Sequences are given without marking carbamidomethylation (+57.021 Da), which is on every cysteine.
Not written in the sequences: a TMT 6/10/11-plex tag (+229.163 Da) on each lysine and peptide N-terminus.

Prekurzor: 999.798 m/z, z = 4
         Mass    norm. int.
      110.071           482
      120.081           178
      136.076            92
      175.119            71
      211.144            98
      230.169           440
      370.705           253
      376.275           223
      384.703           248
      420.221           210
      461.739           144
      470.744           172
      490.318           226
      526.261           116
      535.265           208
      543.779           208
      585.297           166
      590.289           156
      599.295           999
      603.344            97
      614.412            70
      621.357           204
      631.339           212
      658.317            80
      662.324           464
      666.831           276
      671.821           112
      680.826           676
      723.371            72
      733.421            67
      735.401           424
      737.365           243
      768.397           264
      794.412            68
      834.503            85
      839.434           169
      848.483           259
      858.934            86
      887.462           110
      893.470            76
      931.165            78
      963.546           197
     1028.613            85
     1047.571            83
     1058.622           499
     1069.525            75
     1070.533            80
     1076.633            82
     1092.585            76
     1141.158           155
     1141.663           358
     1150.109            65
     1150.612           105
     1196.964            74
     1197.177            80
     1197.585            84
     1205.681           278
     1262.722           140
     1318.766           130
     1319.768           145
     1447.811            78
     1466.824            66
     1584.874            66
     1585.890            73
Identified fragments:
mz,ion
376.275,y1 +K
490.318,y2 +N
621.357,y3 +M
735.401,y4 +N
848.483,y5 +L
1058.622,y7 +PL
1205.681,y8 +F
603.344,y8++
1318.766,y9 +L
1447.811,y10 +E
1584.874,y11 +H
1141.158,y15++
631.339,b3 +TNW
768.397,b4 +H
384.703,b4++
839.434,b5 +A
420.221,b5++
470.744,b6++ +T
1069.525,b7 +E
535.265,b7++
1197.585,b8 +Q
599.295,b8++
680.826,b9++ +Y
737.365,b10++ +I
1150.109,b15++
893.470,b18+++ +IHE
931.165,b19+++ +L
1197.177,y16-NH3++
461.739,b6-H2O++
526.261,b7-H2O++
590.289,b8-H2O++
671.821,b9-H2O++
211.144,int(PL)
834.503,int(PEKIH)
963.546,int(PEKIHE)
110.071,imm. H
120.081,imm. F
136.076,imm. Y
230.169,whole tag
1070.533,b7 iso1
1141.663,y15++ iso1
1150.612,b15++ iso1
1319.768,y9 iso1
1585.890,y11 iso1
Peptide call: TNWHATEQYIIEPEKIHELFPLLNMNK
Estimated probability: 99%
Elemental formula: C176[13C]12H290N41[15N]3O49S | Monoisotopic mass: 3995.1588 Da | Share of listed intensity explained: 78% | Cleavages seen: 20 of 26 | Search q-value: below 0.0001 | Taxon: Mus musculus | Neutral mass: 3995.163 Da

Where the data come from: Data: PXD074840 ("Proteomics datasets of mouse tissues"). The specimen is from Mus musculus. Recorded for this sample: strain: C57BL/6N; sex: male and female mixed in TMT set. Digestion enzyme: trypsin. Acquisition: HCD on Orbitrap Exploris 240.